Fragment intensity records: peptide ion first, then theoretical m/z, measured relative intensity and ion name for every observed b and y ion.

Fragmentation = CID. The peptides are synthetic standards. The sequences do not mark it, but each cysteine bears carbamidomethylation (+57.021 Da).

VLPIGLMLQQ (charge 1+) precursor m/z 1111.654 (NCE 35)
<pre>
519.260|30 "y4"
593.402|40 "b6"
632.344|10 "y5"
689.365|60 "y6"
724.443|250 "b7"
837.527|420 "b8"
899.502|999 "y8"
965.585|529 "b9"
</pre>

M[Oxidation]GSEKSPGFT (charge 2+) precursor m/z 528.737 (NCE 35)
<pre>
205.064|100 "b2"
267.134|40 "y2"
292.096|30 "b3"
421.139|290 "b4"
426.709|30 "y8++"
455.219|240 "y9++"
469.208|999 "b9++"
508.240|60 "y5"
549.234|40 "b5"
636.266|330 "b6"
733.319|20 "b7"
765.378|140 "y7"
790.340|140 "b8"
852.410|70 "y8"
909.431|30 "y9"
937.408|260 "b9"
</pre>

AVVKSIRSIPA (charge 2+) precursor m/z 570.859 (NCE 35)
<pre>
171.113|70 "b2"
187.108|390 "y2"
270.181|130 "b3"
300.192|50 "y3"
377.750|60 "b7++"
387.224|40 "y4"
398.276|30 "b4"
421.266|60 "b8++"
436.272|150 "y8++"
477.808|420 "b9++"
485.308|420 "b5"
526.335|330 "b10++"
535.340|110 "y10++"
543.325|210 "y5"
598.392|20 "b6"
656.409|160 "y6"
743.441|549 "y7"
754.493|60 "b7"
871.536|170 "y8"
954.609|999 "b9"
970.604|90 "y9"
</pre>

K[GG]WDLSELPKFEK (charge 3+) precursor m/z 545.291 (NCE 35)
<pre>
215.116|20 "b2++"
276.155|30 "y2"
324.689|270 "y5++"
329.171|10 "b4++"
372.687|50 "b5++"
381.231|310 "y6++"
423.224|100 "y3"
429.224|170 "b2"
437.209|80 "b6++"
445.753|40 "y7++"
489.269|230 "y8++"
493.751|40 "b7++"
551.319|40 "y4"
603.324|609 "y10++"
606.325|30 "b9++"
648.372|999 "y5"
657.336|150 "b4"
679.859|100 "b10++"
696.364|310 "y11++"
744.367|320 "b5"
761.456|280 "y6"
873.410|460 "b6"
890.498|60 "y7"
977.530|40 "y8"
986.494|150 "b7"
1090.614|20 "y9"
</pre>

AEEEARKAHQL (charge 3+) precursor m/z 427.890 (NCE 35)
<pre>
201.087|170 "b2"
260.160|20 "y2"
330.130|10 "b3"
397.219|10 "y3"
407.706|20 "b7++"
412.248|130 "y7++"
459.172|20 "b4"
468.257|30 "y4"
476.770|120 "y8++"
511.754|190 "b9++"
541.291|999 "y9++"
575.784|80 "b10++"
605.812|170 "y10++"
</pre>

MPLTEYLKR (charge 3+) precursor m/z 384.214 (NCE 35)
<pre>
290.184|20 "y4++"
405.229|20 "y6++"
461.771|100 "y7++"
510.298|999 "y8++"
</pre>

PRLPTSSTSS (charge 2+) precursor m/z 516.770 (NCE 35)
<pre>
193.082|370 "y2"
254.161|370 "b2"
294.130|111 "y3"
367.245|259 "b3"
370.208|111 "b7++"
381.162|74 "y4"
420.732|259 "b8++"
464.298|962 "b4"
468.194|185 "y5"
565.346|407 "b5"
652.378|333 "b6"
666.294|185 "y7"
739.410|592 "b7"
779.378|333 "y8"
840.457|999 "b8"
927.489|111 "b9"
</pre>

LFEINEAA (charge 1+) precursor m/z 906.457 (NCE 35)
<pre>
390.202|60 "b3"
404.178|40 "y4"
503.286|70 "b4"
517.262|50 "y5"
617.329|110 "b5"
646.304|80 "y6"
746.372|579 "b6"
793.373|10 "y7"
817.409|999 "b7"
</pre>